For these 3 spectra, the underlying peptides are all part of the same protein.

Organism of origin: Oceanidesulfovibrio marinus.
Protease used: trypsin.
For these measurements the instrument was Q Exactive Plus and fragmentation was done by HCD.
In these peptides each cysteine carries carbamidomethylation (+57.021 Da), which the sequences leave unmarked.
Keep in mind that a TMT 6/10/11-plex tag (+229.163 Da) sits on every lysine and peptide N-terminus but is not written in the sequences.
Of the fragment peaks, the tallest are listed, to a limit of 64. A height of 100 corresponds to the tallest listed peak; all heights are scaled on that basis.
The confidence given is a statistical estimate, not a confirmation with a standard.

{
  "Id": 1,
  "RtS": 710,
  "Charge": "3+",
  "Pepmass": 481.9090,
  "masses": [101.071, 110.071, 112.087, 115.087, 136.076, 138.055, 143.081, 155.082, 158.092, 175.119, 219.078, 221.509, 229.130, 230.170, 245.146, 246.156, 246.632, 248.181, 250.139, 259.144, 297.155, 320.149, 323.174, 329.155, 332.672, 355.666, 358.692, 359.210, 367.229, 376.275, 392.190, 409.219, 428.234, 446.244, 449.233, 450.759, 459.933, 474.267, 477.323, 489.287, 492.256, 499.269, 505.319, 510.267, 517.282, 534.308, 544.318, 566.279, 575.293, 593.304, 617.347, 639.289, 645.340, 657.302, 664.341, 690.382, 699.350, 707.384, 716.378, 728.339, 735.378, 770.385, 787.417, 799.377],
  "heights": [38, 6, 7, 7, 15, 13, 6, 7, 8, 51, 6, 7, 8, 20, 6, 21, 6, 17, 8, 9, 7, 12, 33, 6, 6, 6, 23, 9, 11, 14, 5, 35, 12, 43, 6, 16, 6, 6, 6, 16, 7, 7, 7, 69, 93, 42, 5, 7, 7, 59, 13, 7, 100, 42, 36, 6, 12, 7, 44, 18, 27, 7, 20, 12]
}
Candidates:
- ESAQAAM[Oxidation]TYAR (99%)
Annotated peaks:
101.071: imm(Q)
112.087: imm(R-NH3)
115.087: internal-AA-CO
136.076: imm(Y)
143.081: internal-AA
158.092: y1-NH3
175.119: y1
219.078: internal-AM[Oxidation]
229.130: y2-NH3
230.170: whole tag
246.156: y2
246.632: y4-H2O 2+
297.155: y5-CH4SO 2+
320.149: y5-H2O 2+
329.155: y5 2+
355.666: y6-H2O 2+
359.210: b1
392.190: y3-NH3
409.219: y3
428.234: b2-H2O
446.244: b2
489.287: a3
492.256: y4-H2O
499.269: b3-H2O
510.267: y4
517.282: b3
593.304: y5-CH4SO
617.347: a4
639.289: y5-H2O
645.340: b4
657.302: y5
664.341: y6-CH4SO
699.350: b5-NH3
716.378: b5
728.339: y6
735.378: y7-CH4SO
770.385: b6-NH3
787.417: b6
799.377: y7

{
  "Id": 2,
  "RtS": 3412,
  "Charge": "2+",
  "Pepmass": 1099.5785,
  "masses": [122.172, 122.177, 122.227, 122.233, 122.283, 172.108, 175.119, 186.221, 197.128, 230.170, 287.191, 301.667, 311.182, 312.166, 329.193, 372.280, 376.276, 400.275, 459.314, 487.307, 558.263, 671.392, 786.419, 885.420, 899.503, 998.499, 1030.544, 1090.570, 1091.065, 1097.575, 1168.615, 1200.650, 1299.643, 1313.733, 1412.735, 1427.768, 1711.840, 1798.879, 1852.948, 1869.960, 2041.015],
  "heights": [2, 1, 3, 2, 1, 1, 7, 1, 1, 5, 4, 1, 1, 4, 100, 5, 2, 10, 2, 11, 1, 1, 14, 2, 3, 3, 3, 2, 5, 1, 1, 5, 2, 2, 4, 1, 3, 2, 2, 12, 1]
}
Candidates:
- GISPSDIMAVLNNVNDPGR (99%)
Annotated peaks:
175.119: y1
230.170: whole tag
287.191: b1
311.182: y3-H2O
312.166: y3-NH3
329.193: y3
372.280: a2
400.275: b2
459.314: a3
487.307: b3
558.263: y5
671.392: b5
786.419: b6
885.420: y8
899.503: b7
998.499: y9
1030.544: b8
1090.570: prec-H2O 2+
1091.065: prec-NH3 2+
1097.575: y10
1168.615: y11
1200.650: b10
1299.643: y12
1313.733: b11
1412.735: y13
1427.768: b12
1711.840: y16
1798.879: y17
1869.960: b16

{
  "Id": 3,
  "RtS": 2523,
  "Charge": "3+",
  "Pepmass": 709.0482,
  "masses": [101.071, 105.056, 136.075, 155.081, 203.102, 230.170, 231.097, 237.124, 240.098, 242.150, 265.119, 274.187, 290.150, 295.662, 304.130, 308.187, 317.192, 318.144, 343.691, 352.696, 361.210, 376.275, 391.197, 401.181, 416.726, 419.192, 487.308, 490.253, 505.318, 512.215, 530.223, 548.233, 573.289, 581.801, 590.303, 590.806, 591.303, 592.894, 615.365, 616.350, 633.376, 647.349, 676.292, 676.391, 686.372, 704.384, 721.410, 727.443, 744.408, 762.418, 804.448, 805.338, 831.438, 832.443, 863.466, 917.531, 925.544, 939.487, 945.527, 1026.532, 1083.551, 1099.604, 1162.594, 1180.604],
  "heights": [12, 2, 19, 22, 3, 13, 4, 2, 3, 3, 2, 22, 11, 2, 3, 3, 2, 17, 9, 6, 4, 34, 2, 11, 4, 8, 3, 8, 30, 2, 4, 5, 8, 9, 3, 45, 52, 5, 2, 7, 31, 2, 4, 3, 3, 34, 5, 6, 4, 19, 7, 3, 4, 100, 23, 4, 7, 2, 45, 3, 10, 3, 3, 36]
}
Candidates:
- METIQIPGYTEQEK (99%)
Annotated peaks:
101.071: imm(Q)
136.075: imm(Y)
155.081: internal-PG
203.102: internal-ET-CO
230.170: whole tag
231.097: internal-ET
237.124: internal-YT-CO
242.150: internal-IQ
265.119: internal-YT
308.187: y3-H2O 2+
317.192: y3 2+
318.144: internal-PGY
361.210: b1
376.275: y1
419.192: internal-PGYT
487.308: y2-H2O
490.253: b2
505.318: y2
548.233: internal-PGYTE
573.289: b3-H2O
581.801: y8-H2O 2+
590.806: y8 2+
591.303: b3
615.365: y3-H2O
616.350: y3-NH3
633.376: y3
647.349: y9 2+
676.292: internal-PGYTEQ
676.391: a4
686.372: b4-H2O
704.384: b4
744.408: y4-H2O
762.418: y4
804.448: a5
832.443: b5
863.466: y5
917.531: a6
945.527: b6
1026.532: y6
1083.551: y7
1099.604: b8
1162.594: y8-H2O
1180.604: y8

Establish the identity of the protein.
Lon protease (lon, A0A6P1ZFG2).

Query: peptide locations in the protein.
GISPSDIMAVLNNVNDPGR (177-195), METIQIPGYTEQEK (517-530), ESAQAAMTYAR (667-677).

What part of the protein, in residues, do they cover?
Of the 808 residues in the protein, the peptides cover 44, or 5%.